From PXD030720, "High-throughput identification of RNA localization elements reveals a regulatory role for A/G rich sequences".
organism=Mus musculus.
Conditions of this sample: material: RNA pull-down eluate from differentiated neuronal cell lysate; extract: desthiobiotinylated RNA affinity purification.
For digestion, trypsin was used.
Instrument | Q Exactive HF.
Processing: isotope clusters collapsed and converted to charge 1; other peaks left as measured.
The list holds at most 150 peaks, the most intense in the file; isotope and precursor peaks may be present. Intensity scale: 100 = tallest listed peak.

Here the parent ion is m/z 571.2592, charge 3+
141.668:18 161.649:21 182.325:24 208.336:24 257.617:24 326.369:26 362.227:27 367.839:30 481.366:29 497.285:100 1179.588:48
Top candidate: ENQGDETQGQQPPQR (60%)
Assignments:
ion	m/z
y4	497.285